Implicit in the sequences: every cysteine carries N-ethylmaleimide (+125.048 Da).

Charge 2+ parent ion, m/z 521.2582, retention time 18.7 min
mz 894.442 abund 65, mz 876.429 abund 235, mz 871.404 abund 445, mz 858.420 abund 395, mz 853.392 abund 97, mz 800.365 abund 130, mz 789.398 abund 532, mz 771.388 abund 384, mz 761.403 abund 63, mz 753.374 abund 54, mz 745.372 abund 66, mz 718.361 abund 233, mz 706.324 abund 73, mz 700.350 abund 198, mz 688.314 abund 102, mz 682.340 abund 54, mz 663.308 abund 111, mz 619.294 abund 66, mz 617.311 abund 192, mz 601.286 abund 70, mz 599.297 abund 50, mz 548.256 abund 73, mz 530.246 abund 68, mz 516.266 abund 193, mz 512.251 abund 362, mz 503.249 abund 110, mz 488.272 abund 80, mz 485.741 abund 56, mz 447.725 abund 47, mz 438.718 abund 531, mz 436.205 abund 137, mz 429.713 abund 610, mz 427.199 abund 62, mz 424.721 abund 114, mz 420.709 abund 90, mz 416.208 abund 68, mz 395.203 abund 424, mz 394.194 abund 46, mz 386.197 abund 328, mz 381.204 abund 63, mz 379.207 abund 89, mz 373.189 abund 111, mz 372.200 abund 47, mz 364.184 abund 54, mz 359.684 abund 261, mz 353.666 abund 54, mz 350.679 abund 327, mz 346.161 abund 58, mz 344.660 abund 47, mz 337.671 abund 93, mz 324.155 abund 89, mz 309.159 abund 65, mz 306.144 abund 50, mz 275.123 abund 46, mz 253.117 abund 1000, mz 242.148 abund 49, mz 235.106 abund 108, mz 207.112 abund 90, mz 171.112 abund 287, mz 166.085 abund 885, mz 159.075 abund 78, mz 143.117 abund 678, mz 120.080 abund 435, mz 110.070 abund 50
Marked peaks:
ion	m/z
imm H	110.070
imm F	120.080
a2	143.117
int(AS)	159.075
y1	166.085
b2	171.112
y2-H2O	235.106
b3	242.148
y2	253.117
int(HH)	275.123
y3-H2O	306.144
b6(2+)	309.159
y3	324.155
int(AHH)	346.161
b7-H2O(2+)	350.679
b7(2+)	359.684
b4	379.207
b8-H2O(2+)	386.197
b8(2+)	395.203
y8-H2O(2+)	427.199
b9-H2O(2+)	429.713
y8(2+)	436.205
b9(2+)	438.718
y9(2+)	485.741
a5	488.272
precursor-H2O(2+)	512.251
b5	516.266
b6-H2O	599.297
b6	617.311
y6	663.308
b7-H2O	700.350
b7	718.361
a8	761.403
b8-H2O	771.388
b8	789.398
y7	800.365
y8-H2O	853.392
b9-H2O	858.420
y8	871.404
b9	876.429
First choice: AVAHHTTASF
Estimated probability: 0.99
Also possible: -
PTMs: none; Chemical formula: C46H68N14O14; Calculated mass: 1040.5039 Da; Precursor error: -2.0 ppm; Order taken from the database: none

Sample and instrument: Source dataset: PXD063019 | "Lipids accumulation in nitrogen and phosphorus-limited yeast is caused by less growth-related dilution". The study covers Yarrowia lipolytica and Rhodotorula toruloides. Sample details: strain: IFO0880; material: cells; method: label-free data-dependent acquisition, Orbitrap Fusion Lumos. The protein sample was treated with trypsin for digestion. Method used for fragmentation: HCD.